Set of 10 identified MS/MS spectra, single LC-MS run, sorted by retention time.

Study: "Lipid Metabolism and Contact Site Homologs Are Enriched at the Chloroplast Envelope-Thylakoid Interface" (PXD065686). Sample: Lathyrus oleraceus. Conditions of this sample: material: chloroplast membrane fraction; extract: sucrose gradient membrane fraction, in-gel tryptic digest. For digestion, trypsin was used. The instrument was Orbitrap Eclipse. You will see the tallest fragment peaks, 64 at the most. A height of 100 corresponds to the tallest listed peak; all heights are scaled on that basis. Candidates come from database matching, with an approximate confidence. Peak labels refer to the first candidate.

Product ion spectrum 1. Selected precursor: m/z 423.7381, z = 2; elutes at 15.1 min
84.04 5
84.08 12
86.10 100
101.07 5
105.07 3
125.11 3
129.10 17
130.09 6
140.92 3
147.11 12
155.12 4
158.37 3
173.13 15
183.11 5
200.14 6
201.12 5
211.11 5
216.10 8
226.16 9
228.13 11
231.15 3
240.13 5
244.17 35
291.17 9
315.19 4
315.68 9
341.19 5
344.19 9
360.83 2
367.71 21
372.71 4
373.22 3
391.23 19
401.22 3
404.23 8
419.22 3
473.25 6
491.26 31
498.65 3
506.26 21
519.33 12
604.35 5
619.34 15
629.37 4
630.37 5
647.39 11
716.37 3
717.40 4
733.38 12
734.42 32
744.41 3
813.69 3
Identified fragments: 86.10 -> imm L/I, 506.26 -> y5, 129.10 -> y1-H2O, 619.34 -> y6, 733.38 -> y7, 147.11 -> y1, 84.08 -> imm K-NH3, 228.13 -> b2, 291.17 -> y3, 130.09 -> y1-NH3, 200.14 -> a2, 84.04 -> imm Q-NH3, 101.07 -> imm Q, 211.11 -> b2-NH3, 419.22 -> y4
Proposed sequence: INISQSGK (almost certain, 99%)
Looks chimeric with: LSQKFPK/2 at m/z 424.26, with 201.12 -> b2, 244.17 -> y2, 391.23 -> y3, 519.33 -> y4, 604.35 -> b5, 647.39 -> y5, 734.42 -> y6

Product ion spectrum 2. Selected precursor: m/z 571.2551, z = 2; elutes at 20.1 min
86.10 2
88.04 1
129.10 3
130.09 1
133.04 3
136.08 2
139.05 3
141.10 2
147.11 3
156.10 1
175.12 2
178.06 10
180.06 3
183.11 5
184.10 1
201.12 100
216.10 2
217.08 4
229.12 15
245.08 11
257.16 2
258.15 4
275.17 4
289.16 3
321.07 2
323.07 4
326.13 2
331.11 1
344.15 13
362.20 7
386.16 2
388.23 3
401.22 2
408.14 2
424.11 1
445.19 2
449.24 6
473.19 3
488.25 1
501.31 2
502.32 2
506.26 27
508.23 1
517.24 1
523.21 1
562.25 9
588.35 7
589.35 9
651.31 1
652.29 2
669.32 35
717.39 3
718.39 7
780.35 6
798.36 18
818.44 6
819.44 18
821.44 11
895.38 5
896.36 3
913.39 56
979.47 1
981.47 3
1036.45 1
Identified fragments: 201.12 -> a2, 913.39 -> y8, 669.32 -> y6, 506.26 -> y5, 798.36 -> y7, 229.12 -> b2, 344.15 -> b3, 245.08 -> internal DE, 562.25 -> parent-H2O 2+, 362.20 -> y3, 780.35 -> y7-H2O, 449.24 -> y4, 895.38 -> y8-H2O, 217.08 -> internal DE-CO, 275.17 -> y2, 258.15 -> y2-NH3, 473.19 -> b4, 129.10 -> y1-H2O, 147.11 -> y1, 896.36 -> y8-NH3, 136.08 -> imm Y, 86.10 -> imm L/I, 408.14 -> internal DEY, 326.13 -> b3-H2O, 257.16 -> y2-H2O, 652.29 -> y6-NH3, 445.19 -> a4, 216.10 -> internal SQ, 488.25 -> y5-H2O, 651.31 -> y6-H2O, 130.09 -> y1-NH3, 88.04 -> a1
Proposed sequence: DLDEYGSSQK (almost certain, 99%)
Looks chimeric with: C(+57.02)C(+57.02)TESLVNR/2 at m/z 569.75, with 175.12 -> y1, 289.16 -> y2, 321.07 -> b2, 388.23 -> y3, 501.31 -> y4, 588.35 -> y5, 717.39 -> y6, 818.44 -> y7

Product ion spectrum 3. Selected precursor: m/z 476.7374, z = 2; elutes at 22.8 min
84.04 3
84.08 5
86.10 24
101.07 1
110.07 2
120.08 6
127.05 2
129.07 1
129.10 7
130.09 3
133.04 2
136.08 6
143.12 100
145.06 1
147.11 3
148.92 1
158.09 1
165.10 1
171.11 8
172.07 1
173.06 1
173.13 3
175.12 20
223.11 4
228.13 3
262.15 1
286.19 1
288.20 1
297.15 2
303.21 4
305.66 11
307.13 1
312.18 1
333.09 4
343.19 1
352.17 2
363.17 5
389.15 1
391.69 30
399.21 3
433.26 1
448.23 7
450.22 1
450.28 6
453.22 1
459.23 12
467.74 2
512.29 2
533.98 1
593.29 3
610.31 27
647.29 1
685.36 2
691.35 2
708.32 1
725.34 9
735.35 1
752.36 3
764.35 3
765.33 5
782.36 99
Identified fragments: 143.12 -> a2, 782.36 -> y6, 391.69 -> y6 2+, 610.31 -> y4, 86.10 -> imm L/I, 175.12 -> y1, 305.66 -> y4 2+, 725.34 -> y5, 171.11 -> b2, 448.23 -> y7 2+, 450.28 -> y3, 120.08 -> imm F, 84.08 -> imm K-NH3, 765.33 -> y6-NH3, 363.17 -> y5 2+, 333.09 -> internal GDC(+57.02), 303.21 -> y2, 228.13 -> b3, 764.35 -> y6-H2O, 593.29 -> y4-NH3, 467.74 -> parent-H2O 2+, 133.04 -> imm C(cam), 297.15 -> y4-NH3 2+, 173.06 -> internal GD, 286.19 -> y2-NH3, 158.09 -> y1-NH3, 708.32 -> y5-NH3, 145.06 -> internal GD-CO
Proposed sequence: GIGDC(+57.02)FKR (almost certain, 99%)

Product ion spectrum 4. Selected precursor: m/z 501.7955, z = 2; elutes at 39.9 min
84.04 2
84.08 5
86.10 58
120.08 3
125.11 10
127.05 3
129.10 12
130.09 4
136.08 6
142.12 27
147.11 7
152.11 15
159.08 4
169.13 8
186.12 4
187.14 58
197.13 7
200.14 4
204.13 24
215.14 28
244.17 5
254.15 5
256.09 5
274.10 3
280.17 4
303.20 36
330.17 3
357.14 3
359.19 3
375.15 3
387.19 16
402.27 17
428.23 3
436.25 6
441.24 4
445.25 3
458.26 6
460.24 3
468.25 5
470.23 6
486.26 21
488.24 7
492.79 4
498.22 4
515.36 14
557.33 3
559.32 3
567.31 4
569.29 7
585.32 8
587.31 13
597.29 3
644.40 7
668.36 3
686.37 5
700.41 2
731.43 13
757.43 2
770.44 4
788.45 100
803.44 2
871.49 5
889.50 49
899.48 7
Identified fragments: 788.45 -> y8, 86.10 -> imm L/I, 187.14 -> a2, 889.50 -> y9, 303.20 -> y3, 215.14 -> b2, 204.13 -> y2, 402.27 -> y4, 387.19 -> internal GSEL, 515.36 -> y5, 731.43 -> y7, 129.10 -> y1-H2O, 644.40 -> y6, 197.13 -> b2-H2O, 488.24 -> b5, 147.11 -> y1, 470.23 -> b5-H2O, 436.25 -> y9-H2O 2+, 84.08 -> imm K-NH3, 254.15 -> b3-H2O, 871.49 -> y9-H2O, 244.17 -> a3, 256.09 -> internal GSE-H2O, 770.44 -> y8-H2O, 492.79 -> parent-H2O 2+, 186.12 -> y2-H2O, 159.08 -> internal TG, 130.09 -> y1-NH3, 330.17 -> internal SEL, 274.10 -> internal GSE, 359.19 -> b4, 375.15 -> internal TGSE, 460.24 -> a5, 445.25 -> y9 2+, 84.04 -> imm E-H2O
Proposed sequence: LTGSELVVGK (almost certain, 99%)

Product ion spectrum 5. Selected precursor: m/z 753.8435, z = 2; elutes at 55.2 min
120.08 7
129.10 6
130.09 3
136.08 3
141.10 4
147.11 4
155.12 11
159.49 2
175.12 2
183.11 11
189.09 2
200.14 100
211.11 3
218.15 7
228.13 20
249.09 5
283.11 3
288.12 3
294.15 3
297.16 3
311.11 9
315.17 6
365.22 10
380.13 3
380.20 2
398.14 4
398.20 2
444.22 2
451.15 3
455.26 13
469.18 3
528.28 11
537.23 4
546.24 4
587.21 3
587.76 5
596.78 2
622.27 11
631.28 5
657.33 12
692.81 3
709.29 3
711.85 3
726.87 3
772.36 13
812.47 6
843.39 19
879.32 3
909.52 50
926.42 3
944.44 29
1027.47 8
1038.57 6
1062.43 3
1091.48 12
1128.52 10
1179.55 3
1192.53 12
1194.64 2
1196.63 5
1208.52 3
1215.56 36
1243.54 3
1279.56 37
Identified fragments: 200.14 -> a2, 1279.56 -> y11, 1215.56 -> y11-CH4SO, 944.44 -> y8, 228.13 -> b2, 843.39 -> y7, 772.36 -> y6, 1091.48 -> y9, 657.33 -> y5, 1192.53 -> y10, 528.28 -> y4, 1128.52 -> y10-CH4SO, 365.22 -> y3, 1027.47 -> y9-CH4SO, 218.15 -> y2, 120.08 -> imm F, 315.17 -> b3, 129.10 -> y1-H2O, 249.09 -> internal TM(+15.99), 587.76 -> y10-H2O 2+, 631.28 -> y11-H2O 2+, 546.24 -> y9 2+, 147.11 -> y1, 537.23 -> y9-H2O 2+, 288.12 -> internal TAD, 926.42 -> y8-H2O, 211.11 -> b2-NH3, 136.08 -> imm Y, 297.16 -> b3-H2O, 130.09 -> y1-NH3, 596.78 -> y10 2+, 398.20 -> b4-H2O, 189.09 -> internal ST
Proposed sequence: NISTM(+15.99)TADEYFAK (almost certain, 99%)

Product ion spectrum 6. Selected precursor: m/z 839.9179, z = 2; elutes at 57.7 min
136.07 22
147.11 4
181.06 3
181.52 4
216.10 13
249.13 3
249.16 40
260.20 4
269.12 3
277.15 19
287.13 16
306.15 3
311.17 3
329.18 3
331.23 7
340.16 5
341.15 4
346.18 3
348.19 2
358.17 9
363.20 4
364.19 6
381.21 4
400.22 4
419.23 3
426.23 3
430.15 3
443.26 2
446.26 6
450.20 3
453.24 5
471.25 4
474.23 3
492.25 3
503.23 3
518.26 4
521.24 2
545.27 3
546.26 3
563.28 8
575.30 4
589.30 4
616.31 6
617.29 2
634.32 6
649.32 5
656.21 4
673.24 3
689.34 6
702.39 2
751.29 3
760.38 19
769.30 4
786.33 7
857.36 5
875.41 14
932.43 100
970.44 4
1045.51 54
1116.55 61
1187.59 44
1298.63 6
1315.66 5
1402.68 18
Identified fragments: 932.43 -> y9, 1116.55 -> y11, 1045.51 -> y10, 1187.59 -> y12, 249.16 -> a2, 136.07 -> imm Y, 277.15 -> b2, 760.38 -> y7, 1402.68 -> y14, 287.13 -> internal SQA, 875.41 -> y8, 216.10 -> internal SQ, 358.17 -> internal SQAA, 563.28 -> b5, 331.23 -> y3, 446.26 -> y4, 689.34 -> y6, 364.19 -> b3, 616.31 -> b6-H2O, 1298.63 -> y13-NH3, 634.32 -> b6, 1315.66 -> y13, 649.32 -> y13-H2O 2+, 147.11 -> y1, 400.22 -> internal LSQA, 575.30 -> y5, 260.20 -> y2, 545.27 -> b5-H2O, 430.15 -> internal DANE, 269.12 -> internal SQA-H2O, 474.23 -> b4-H2O, 546.26 -> b5-NH3, 311.17 -> internal LSQ-H2O, 329.18 -> internal LSQ, 492.25 -> b4, 346.18 -> b3-H2O, 617.29 -> b6-NH3
Proposed sequence: YLSQAALGDANEDAIK (almost certain, 99%)

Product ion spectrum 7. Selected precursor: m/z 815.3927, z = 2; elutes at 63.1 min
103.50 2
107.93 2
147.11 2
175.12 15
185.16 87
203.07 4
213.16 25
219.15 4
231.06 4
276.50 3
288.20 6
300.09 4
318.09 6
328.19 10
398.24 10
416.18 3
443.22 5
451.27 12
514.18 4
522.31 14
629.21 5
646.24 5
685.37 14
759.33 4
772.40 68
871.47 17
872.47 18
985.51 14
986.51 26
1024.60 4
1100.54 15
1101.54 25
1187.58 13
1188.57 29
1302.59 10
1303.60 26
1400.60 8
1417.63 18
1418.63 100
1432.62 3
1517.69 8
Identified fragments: 185.16 -> a2, 772.40 -> y6, 213.16 -> b2, 872.47 -> y7 isotope, 1417.63 -> y12, 871.47 -> y7, 1100.54 -> y9, 175.12 -> y1, 685.37 -> y5, 985.51 -> y8, 522.31 -> y4, 1187.58 -> y10, 451.27 -> y3, 328.19 -> b3, 1302.59 -> y11, 1400.60 -> y12-NH3, 288.20 -> y2, 318.09 -> internal DDS, 443.22 -> b4, 231.06 -> internal DD, 203.07 -> internal DS, 300.09 -> internal DDS-H2O, 416.18 -> internal SDNV
Proposed sequence: IVDDSDNVSYAYLR (almost certain, 99%)

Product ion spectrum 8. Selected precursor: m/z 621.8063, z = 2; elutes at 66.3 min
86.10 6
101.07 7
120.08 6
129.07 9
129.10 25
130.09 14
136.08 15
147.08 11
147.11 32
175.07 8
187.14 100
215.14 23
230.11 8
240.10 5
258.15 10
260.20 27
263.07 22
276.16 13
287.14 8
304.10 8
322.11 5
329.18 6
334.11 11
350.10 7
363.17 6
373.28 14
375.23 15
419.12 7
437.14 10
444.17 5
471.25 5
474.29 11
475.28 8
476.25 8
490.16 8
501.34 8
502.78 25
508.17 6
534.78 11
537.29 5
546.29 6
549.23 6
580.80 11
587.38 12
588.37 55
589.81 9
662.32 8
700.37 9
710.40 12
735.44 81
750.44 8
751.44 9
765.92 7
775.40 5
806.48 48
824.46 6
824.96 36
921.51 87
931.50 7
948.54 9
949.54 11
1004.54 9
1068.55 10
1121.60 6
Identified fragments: 921.51 -> y8, 735.44 -> y6, 588.37 -> y5, 806.48 -> y7, 147.11 -> y1, 260.20 -> y2, 129.10 -> y1-H2O, 502.78 -> y9-CH4SO 2+, 263.07 -> internal M(+15.99)D, 130.09 -> y1-NH3, 373.28 -> y3, 147.08 -> a2, 534.78 -> y9 2+, 334.11 -> internal M(+15.99)DA, 1068.55 -> y9, 437.14 -> b4, 1004.54 -> y9-CH4SO, 589.81 -> parent-CH4SO 2+, 501.34 -> y4, 304.10 -> b3-H2O, 175.07 -> b2, 490.16 -> b5-H2O, 476.25 -> internal FSQI, 350.10 -> internal SM(+15.99)D, 419.12 -> b4-H2O, 101.07 -> imm Q, 329.18 -> internal SQI, 120.08 -> imm F, 86.10 -> imm L/I, 508.17 -> b5, 363.17 -> internal FSQ, 444.17 -> b5-CH4SO, 322.11 -> b3
Proposed sequence: SSM(+15.99)DAFSQILK (almost certain, 99%)
Looks chimeric with: TLTQGLKGDPTYLVVEK/3 at m/z 621.35, with 215.14 -> b2, 276.16 -> y2, 375.23 -> y3, 474.29 -> y4, 587.38 -> y5, 750.44 -> y6, 948.54 -> y8

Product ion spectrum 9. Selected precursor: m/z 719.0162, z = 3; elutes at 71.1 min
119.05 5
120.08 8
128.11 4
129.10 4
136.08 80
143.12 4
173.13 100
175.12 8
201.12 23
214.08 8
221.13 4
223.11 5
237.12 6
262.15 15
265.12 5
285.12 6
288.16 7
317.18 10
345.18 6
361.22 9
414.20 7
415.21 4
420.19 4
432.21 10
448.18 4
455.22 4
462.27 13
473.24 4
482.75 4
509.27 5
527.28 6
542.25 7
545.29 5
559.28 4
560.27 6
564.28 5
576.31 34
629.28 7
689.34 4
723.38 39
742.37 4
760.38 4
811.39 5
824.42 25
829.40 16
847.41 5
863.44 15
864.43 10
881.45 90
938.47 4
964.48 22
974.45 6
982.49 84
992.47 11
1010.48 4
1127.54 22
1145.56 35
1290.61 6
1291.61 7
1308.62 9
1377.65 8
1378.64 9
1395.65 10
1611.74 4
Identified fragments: 173.13 -> a2, 881.45 -> y8, 982.49 -> y9, 136.08 -> imm Y, 723.38 -> y6, 1145.56 -> y10, 576.31 -> y5, 824.42 -> y7, 201.12 -> b2, 964.48 -> y9-H2O, 1127.54 -> y10-H2O, 829.40 -> b10-H2O, 863.44 -> y8-H2O, 262.15 -> y2, 462.27 -> y4, 992.47 -> b11-H2O, 1395.65 -> y12, 864.43 -> y8-NH3, 1378.64 -> y12-NH3, 361.22 -> y3, 1308.62 -> y11, 120.08 -> imm F, 175.12 -> y1, 1377.65 -> y12-H2O, 414.20 -> b5-H2O, 288.16 -> b3, 1291.61 -> y11-H2O isotope, 527.28 -> b6-H2O, 345.18 -> internal SSGI, 1290.61 -> y11-H2O, 237.12 -> internal YT-CO, 564.28 -> y10-H2O 2+, 545.29 -> b6, 847.41 -> b10, 265.12 -> internal YT, 742.37 -> b9-H2O, 559.28 -> y5-NH3, 760.38 -> b9, 482.75 -> y9-H2O 2+, 1010.48 -> b11, 689.34 -> b8, 420.19 -> internal GTFN
Proposed sequence: TVSSGISGASYYTGTFNTVSR (almost certain, 99%)

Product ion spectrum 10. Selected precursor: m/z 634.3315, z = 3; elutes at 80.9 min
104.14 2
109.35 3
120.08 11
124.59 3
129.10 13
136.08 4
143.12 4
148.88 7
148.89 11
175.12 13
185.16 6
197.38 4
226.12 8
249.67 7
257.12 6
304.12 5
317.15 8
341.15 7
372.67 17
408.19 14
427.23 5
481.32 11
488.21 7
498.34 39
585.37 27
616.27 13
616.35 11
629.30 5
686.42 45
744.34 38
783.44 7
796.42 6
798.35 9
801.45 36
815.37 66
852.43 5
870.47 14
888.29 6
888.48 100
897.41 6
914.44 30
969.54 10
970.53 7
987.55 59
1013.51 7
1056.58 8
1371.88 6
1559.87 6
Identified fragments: 888.48 -> y8, 815.37 -> b7, 987.55 -> y9, 686.42 -> y6, 498.34 -> y4, 744.34 -> b6, 801.45 -> y7, 914.44 -> b8, 585.37 -> y5, 870.47 -> y8-H2O, 175.12 -> y1, 616.27 -> b5, 120.08 -> imm F, 969.54 -> y9-H2O, 798.35 -> b7-NH3, 226.12 -> internal PQ, 488.21 -> b4, 1013.51 -> b9, 249.67 -> y4 2+, 970.53 -> y9-NH3, 341.15 -> b3, 783.44 -> y7-H2O, 257.12 -> internal QQ, 897.41 -> b8-NH3, 427.23 -> internal QQAV, 304.12 -> internal SDT
Proposed sequence: DPQFQQAVVSDTSPLIR (almost certain, 99%)